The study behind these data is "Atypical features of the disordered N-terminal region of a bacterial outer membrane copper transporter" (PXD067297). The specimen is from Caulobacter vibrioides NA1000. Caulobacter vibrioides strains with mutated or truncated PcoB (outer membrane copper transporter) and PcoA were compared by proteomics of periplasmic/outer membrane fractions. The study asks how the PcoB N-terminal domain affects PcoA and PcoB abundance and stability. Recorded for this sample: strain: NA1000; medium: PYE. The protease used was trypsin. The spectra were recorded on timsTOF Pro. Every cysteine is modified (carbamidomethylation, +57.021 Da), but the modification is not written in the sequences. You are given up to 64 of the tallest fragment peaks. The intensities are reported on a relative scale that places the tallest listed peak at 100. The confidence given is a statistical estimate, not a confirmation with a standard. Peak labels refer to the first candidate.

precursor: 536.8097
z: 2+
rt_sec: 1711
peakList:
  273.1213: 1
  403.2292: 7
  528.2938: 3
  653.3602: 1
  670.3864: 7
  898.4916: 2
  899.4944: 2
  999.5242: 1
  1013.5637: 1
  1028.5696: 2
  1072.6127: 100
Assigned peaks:
- 403.2292: y3
- 670.3864: b6
- 898.4916: b8
- 273.1213: y2-NH3
- 899.4944: y8-NH3
- 653.3602: b6-NH3
- 528.2938: precursor-NH3++
- 1072.6127: precursor
Sequence: RITLADLDR
Certainty: 0.90
Formula: C45H81N15O15 | Error: +1.1 ppm | Bonds covered: 2 of 8 | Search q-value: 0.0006 | Source protein: Arginine--tRNA ligase (argS, B8H4W0) | Position in protein: 210-218 | Protein's organism: Caulobacter vibrioides